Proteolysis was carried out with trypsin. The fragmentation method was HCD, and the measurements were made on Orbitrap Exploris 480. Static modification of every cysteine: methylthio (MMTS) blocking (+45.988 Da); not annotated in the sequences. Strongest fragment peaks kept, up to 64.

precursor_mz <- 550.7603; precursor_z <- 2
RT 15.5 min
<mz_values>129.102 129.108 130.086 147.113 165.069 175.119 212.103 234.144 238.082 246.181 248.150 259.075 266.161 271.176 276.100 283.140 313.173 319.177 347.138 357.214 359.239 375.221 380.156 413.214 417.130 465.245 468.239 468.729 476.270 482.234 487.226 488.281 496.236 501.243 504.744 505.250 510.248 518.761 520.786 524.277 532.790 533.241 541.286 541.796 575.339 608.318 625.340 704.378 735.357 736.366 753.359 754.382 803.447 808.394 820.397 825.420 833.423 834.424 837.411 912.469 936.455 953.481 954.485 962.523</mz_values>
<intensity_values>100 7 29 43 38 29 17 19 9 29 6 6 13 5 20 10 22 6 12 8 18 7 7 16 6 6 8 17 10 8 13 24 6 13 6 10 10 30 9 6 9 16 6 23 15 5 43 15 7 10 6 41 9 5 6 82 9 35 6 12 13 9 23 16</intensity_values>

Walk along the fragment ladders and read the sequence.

A precursor at m/z 550.7603 with charge 2+ means a neutral mass of 1099.506 Da.

The y ions, taken from the C-terminus, build up from water plus a proton (19.018):
y1 175.119: +156.101 = R
y3 359.239: +184.120 = a gap consistent with A + L/I
y4 488.281: +129.042 = E
y5 625.340: +137.059 = H
y6 754.382: +129.042 = E
y7 825.420: +71.038 = A
y8 953.481: +128.061 = Q
Delta mass, final y ion to intact peptide (MH+): 147.03 = M(+15.99)

b series, read from the N-terminus, beginning at a proton (1.007):
b2 276.100: +275.093 = a gap consistent with M(+15.99) + Q
b3 347.138: +71.038 = A

So far the sequence reads M(+15.99)QAEHE<gap 184.120>R, with masses in place of the unread parts.

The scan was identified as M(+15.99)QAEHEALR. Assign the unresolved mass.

184.120 = AL (calculated 184.121)
Peptide mass: 1099.508 Da (calculated).

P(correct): 0.99
Fragment matches:
* 825.420 = y7
* 625.340 = y5
* 754.382 = y6
* 518.761 = precursor-CH4SO²⁺
* 175.119 = y1
* 488.281 = y4
* 313.173 = y5²⁺
* 276.100 = b2
* 359.239 = y3
* 468.729 = y8-NH3²⁺
* 212.103 = b2-CH4SO
* 413.214 = y7²⁺
* 936.455 = y8-NH3
* 347.138 = b3
* 283.140 = b3-CH4SO
* 736.366 = y6-H2O
* 953.481 = y8
* 468.239 = y8-H2O²⁺
* 259.075 = b2-NH3
* 808.394 = y7-NH3
* 271.176 = y2-NH3
* 608.318 = y5-NH3